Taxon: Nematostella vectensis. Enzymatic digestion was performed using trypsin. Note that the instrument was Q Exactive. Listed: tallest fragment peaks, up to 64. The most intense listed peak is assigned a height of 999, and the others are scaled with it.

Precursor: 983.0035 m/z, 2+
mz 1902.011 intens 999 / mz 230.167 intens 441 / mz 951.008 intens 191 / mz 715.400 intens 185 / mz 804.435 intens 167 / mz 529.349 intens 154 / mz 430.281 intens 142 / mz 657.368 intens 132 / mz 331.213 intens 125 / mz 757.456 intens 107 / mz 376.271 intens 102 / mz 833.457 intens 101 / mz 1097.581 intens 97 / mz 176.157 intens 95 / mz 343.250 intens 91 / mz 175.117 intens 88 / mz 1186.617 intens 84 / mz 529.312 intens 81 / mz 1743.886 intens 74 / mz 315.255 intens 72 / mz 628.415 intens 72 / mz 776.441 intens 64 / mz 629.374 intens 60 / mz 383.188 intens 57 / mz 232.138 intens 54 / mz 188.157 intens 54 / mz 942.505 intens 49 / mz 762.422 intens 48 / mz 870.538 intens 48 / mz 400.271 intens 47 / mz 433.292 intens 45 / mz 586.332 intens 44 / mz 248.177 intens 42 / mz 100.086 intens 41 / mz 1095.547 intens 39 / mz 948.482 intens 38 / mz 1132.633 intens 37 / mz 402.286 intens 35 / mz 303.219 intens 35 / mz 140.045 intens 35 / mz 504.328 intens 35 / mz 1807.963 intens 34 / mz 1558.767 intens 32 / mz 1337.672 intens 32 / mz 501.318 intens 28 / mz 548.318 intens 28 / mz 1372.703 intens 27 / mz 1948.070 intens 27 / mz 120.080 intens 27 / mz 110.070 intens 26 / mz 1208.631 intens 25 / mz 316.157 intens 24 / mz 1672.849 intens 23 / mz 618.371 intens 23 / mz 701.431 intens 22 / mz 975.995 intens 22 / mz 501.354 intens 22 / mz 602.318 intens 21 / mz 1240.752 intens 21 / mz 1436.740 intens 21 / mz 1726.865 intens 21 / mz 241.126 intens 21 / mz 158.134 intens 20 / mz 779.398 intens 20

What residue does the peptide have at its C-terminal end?
Arginine, i.e. R.

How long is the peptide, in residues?
A total of 17 residues.

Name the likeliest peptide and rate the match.
(tmt)-LGEGAFPGLDIGVSTM(ox)R
Conf.: 0.90

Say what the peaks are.
120.080 F immonium | 175.117 y(1) | 230.167 tag ion | 315.255 a(1) | 343.250 b(1) | 400.271 b(2) | 501.318 a(3) | 529.312 b(3) | 586.332 b(4) | 602.318 y(6)-CH4SO | 629.374 a(5) | 657.368 b(5) | 715.400 y(7)-CH4SO | 776.441 a(6) | 779.398 y(7) | 804.435 b(6) | 951.008 prec-CH4SO^2+ | 1097.581 y(11)-CH4SO | 1186.617 b(10) | 1372.703 y(14)-CH4SO | 1558.767 y(16)-CH4SO

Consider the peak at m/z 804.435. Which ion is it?
The ion b(6) accounts for m/z 804.435: the first 6 residues (LGEGAF), charge 1+.